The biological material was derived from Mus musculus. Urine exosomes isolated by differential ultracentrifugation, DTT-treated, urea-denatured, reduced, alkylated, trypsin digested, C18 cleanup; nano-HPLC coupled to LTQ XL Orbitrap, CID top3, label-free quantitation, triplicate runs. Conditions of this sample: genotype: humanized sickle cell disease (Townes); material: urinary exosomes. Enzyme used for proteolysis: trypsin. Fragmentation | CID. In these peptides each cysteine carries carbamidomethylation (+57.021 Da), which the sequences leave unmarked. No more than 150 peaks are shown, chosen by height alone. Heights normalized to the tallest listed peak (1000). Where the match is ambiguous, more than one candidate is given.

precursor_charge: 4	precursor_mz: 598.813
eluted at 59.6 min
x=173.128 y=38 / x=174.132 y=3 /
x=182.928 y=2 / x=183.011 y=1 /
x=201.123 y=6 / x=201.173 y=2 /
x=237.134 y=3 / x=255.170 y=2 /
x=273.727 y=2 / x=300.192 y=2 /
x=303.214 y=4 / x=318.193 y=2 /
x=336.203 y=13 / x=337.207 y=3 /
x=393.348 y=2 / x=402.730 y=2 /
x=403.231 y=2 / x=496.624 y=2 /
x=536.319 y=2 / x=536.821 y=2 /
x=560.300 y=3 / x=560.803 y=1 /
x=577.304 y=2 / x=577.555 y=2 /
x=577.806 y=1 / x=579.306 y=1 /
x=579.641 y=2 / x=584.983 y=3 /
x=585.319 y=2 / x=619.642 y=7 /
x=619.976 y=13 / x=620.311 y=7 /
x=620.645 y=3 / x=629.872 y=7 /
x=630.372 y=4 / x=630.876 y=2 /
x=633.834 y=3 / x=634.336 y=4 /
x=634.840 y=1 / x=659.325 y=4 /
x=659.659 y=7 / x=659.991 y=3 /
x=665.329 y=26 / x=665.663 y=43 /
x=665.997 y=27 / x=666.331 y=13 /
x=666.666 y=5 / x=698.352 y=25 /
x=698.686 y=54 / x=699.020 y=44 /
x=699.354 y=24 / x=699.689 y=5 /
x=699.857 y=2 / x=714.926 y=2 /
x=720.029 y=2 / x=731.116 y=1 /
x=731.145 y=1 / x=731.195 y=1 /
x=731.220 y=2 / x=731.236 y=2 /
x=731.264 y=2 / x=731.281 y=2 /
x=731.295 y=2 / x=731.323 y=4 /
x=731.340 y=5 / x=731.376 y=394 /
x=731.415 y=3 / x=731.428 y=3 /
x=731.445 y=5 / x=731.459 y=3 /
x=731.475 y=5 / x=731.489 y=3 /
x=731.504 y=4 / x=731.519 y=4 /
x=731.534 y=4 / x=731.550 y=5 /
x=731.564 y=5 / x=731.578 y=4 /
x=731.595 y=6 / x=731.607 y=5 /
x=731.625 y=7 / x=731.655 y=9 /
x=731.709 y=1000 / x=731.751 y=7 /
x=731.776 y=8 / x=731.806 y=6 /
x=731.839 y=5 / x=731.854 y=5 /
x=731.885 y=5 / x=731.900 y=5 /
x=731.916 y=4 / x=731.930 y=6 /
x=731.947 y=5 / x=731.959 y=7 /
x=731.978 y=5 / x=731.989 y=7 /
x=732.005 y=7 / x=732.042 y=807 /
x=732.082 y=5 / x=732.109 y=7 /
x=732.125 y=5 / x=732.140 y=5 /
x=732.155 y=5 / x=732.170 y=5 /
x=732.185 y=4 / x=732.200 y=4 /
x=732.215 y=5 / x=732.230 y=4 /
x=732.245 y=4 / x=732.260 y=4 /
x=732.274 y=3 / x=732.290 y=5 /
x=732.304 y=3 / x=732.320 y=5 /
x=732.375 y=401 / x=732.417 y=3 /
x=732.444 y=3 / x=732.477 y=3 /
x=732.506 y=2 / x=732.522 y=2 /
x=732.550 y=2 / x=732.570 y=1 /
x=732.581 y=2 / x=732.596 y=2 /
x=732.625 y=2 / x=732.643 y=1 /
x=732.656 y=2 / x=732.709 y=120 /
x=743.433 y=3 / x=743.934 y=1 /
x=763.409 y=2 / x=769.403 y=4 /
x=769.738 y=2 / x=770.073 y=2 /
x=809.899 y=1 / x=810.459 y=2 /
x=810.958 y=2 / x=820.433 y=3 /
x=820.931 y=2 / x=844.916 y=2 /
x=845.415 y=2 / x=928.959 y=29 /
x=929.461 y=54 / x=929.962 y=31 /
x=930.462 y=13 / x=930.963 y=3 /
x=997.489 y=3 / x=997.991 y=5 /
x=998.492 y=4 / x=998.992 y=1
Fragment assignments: {"731.38": "y(19)+++", "698.69": "y(18)+++ isotope", "929.46": "y(16)++ isotope", "699.02": "y(18)+++ 2nd isotope", "665.66": "y(17)+++ isotope", "173.13": "a(2)", "929.96": "y(16)++ 2nd isotope", "928.96": "y(16)++", "666.00": "y(17)+++ 2nd isotope", "665.33": "y(17)+++", "698.35": "y(18)+++", "699.35": "y(18)+++ 3rd isotope", "336.20": "int(VVH)", "619.98": "y(16)+++ isotope", "666.33": "y(17)+++ 3rd isotope", "930.46": "y(16)++ 3rd isotope", "620.31": "y(16)+++ 2nd isotope", "619.64": "y(16)+++", "201.12": "b(2)", "997.99": "y(17)++ isotope", "998.49": "y(17)++ 2nd isotope", "634.34": "y(10)++ isotope", "620.65": "y(16)+++ 3rd isotope", "997.49": "y(17)++", "560.30": "y(9)++", "337.21": "int(VVH) isotope", "633.83": "y(10)++", "174.13": "a(2) isotope", "300.19": "b(3)", "536.32": "b(5)", "402.73": "y(6)++", "845.42": "y(14)++ isotope", "844.92": "y(14)++", "634.84": "y(10)++ 2nd isotope", "560.80": "y(9)++ isotope", "998.99": "y(17)++ 3rd isotope"}
First choice: SIVVHPAAGYMFLSDWFRPAK, 0.60